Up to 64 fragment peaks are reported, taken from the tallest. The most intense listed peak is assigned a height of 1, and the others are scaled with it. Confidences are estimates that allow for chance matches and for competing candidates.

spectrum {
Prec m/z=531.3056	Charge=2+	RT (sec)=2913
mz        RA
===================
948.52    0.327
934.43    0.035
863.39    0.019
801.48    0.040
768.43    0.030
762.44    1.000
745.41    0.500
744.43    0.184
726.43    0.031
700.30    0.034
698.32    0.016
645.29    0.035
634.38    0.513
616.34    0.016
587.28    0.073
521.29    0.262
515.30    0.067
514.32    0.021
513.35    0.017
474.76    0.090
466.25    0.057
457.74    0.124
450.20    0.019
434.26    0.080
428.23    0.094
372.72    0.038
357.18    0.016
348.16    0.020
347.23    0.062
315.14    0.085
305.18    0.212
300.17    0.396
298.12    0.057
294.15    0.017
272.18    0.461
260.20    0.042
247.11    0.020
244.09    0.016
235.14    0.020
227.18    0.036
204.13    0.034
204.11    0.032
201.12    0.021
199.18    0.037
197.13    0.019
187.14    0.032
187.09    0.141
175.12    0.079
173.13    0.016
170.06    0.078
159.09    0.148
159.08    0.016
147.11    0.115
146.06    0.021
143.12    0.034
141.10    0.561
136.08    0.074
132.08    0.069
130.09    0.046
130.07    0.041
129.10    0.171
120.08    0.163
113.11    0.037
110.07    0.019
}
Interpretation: IWQLSSSLK
ID confidence: firm
PTMs: none | Precursor error: +4.7 ppm | Share of listed intensity explained: 66% | Protein match: Signal peptidase complex subunit 2 (SPCS2, Q15005) | Measured neutral mass: 1060.597 Da
Annotation:
- 129.10: y_1-H2O
- 130.09: y_1-NH3
- 147.11: y_1
- 159.09: imm W
- 173.13: LS-CO internal
- 201.12: LS internal
- 260.20: y_2
- 272.18: a_2
- 300.17: b_2
- 315.14: WQ internal
- 347.23: y_3
- 372.72: y_7-H2O++
- 428.23: b_3
- 434.26: y_4
- 466.25: y_8-NH3++
- 474.76: y_8++
- 521.29: y_5
- 634.38: y_6
- 744.43: y_7-H2O
- 745.41: y_7-NH3
- 762.44: y_7
- 948.52: y_8

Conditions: The origin of the sample is Homo sapiens. Fragmented using HCD.